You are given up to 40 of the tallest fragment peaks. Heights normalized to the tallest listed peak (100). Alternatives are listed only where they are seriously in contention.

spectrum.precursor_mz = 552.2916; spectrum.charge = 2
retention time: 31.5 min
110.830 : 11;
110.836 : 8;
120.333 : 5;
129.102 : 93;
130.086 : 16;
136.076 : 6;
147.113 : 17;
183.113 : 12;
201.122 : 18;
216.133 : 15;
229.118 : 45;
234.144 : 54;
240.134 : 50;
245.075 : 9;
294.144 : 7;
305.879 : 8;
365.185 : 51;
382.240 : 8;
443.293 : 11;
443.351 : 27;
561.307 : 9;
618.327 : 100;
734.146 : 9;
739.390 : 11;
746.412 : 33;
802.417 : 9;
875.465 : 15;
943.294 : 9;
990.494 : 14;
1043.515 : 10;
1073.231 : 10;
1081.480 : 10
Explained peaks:
147.113 y1+ +K
234.144 y2+ +S
365.185 y3+ +M
561.307 y5+ +PV
618.327 y6+ +G
875.465 y8+ +EK
990.494 y9+ +D
229.118 b2+ +ID
739.390 b7+
129.102 y1-H2O+
130.086 y1-NH3+
216.133 y2-H2O+
201.122 a2+
245.075 internal-DE
Candidates: {"IDEKGPVMSK": "99%"}
Mods: none
Chemical formula: C47H82N12O16S
Calculated monoisotopic mass: 1102.5692 Da
Mass error: -0.5 ppm
Matched intensity: 66%
Bonds covered: 7 of 9
Protein match: Kinetochore-associated protein DSN1 homolog (DSN1, Q9H410)
Residues: 10-19
Neutral mass: 1102.569 Da

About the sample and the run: Material from Homo sapiens was analysed. Fragmentation was carried out by HCD.